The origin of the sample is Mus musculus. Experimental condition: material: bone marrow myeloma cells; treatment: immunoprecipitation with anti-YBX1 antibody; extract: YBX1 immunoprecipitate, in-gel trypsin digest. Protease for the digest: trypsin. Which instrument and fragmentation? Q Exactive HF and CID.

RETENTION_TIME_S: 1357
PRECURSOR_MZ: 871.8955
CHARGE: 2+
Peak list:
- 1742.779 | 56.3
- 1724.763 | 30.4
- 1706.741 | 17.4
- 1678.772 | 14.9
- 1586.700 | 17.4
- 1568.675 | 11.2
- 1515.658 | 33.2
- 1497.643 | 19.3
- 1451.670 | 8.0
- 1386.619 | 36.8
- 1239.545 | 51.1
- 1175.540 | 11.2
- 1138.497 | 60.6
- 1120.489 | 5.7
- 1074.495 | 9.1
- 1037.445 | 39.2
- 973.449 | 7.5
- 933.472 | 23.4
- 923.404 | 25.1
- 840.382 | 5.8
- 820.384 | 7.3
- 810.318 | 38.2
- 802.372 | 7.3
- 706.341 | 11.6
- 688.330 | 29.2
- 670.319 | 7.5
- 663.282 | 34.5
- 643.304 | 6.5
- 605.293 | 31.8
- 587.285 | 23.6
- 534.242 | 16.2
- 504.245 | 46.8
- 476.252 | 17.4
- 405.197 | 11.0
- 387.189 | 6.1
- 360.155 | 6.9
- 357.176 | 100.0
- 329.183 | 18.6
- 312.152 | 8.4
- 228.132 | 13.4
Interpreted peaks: 357.18: b3; 1138.50: y9; 1742.78: p; 1239.55: y10; 504.25: b4; 1037.45: y8; 810.32: y6; 1386.62: y11; 663.28: y5; 1515.66: y12; 605.29: b5; 688.33: b6-H2O; 923.40: y7; 587.29: b5-H2O; 933.47: b8; 1497.64: y12-H2O; 329.18: a3; 476.25: a4; 1586.70: y13; 534.24: y4; 228.13: b2; 706.34: b6; 1568.68: y13-H2O; 1175.54: y10-CH4SO; 405.20: y3; 1074.50: y9-CH4SO; 973.45: y8-CH4SO; 820.38: b7; 802.37: b7-H2O; 387.19: y3-H2O; 1120.49: y9-H2O
Rank 1: [Carbamidomethyl]-VAEFTTNLM[Oxidation]EEEEK (very likely)
Modifications: carbamidomethylation on the N-terminus and oxidation on M9 | Chemical formula: C73H115N17O30S | Monoisotopic mass: 1741.7716 Da | Share of listed intensity explained: 89% | Protein: Myosin-9 (Myh9, Q8VDD5) | Organism: Mus musculus | Stretches of unproven order: E12-K14